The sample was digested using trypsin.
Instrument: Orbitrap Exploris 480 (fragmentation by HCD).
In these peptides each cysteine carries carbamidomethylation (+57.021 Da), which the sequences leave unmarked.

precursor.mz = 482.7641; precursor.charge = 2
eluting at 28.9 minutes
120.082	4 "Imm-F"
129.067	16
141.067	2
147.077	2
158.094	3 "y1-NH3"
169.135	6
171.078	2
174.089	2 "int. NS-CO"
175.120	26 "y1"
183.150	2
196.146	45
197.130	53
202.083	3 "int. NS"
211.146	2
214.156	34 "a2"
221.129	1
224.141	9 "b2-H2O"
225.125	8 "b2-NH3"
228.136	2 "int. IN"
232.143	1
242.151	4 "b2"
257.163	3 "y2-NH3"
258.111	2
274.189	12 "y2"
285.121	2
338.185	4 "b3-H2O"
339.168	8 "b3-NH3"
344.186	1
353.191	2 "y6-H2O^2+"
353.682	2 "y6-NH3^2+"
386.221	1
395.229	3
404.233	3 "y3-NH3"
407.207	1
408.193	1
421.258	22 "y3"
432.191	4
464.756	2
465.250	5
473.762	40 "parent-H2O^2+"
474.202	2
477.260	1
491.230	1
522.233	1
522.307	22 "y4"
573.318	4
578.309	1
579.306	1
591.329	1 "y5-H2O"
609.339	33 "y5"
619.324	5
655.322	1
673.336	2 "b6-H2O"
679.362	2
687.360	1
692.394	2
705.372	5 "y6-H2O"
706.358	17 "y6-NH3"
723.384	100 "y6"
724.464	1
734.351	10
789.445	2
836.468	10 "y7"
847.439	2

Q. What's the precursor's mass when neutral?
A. M = (m/z − 1.00728) × 2 = 963.514 Da.

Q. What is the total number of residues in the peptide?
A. 8 residues in total.

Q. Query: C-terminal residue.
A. R, that is, arginine.

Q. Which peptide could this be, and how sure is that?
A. QINSTFVR (prob. 99%)

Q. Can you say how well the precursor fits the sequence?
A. We calculate m/z 482.7642, so the error is -0.1 ppm.

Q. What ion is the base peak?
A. mz=723.384; ion=y6; description=the last 6 residues (NSTFVR), charge 1+